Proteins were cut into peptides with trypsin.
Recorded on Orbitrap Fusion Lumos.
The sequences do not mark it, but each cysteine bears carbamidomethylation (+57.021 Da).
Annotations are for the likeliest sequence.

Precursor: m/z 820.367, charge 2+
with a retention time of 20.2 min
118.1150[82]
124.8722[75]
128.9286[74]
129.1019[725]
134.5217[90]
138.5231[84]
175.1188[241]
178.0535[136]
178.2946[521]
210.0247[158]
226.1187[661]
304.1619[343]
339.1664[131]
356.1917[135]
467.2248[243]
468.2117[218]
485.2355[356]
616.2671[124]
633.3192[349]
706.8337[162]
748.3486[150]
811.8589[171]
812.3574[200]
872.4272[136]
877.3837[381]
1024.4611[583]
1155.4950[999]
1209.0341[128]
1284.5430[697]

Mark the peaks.
- y1 +R, 175.1188
- y2 +E, 304.1619
- y5 +TVE, 633.3192
- y6 +D, 748.3486
- y7 +E, 877.3837
- y8 +F, 1024.4611
- y9 +M, 1155.4950
- y10 +E, 1284.5430
- y11(2+) +K, 706.8337
- b3 +[+42.0106]-ANK, 356.1917
- b4 +E, 485.2355
- b5 +M, 616.2671
- b3-NH3, 339.1664
- b4-H2O, 467.2248
- b4-NH3, 468.2117
- precursor-NH3(2+), 811.8589
- precursor-NH3(2+) M+1, 812.3574

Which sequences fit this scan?
[+42.0106]-ANKEMFEDTVEER
How sure: near certain
Could also be: none found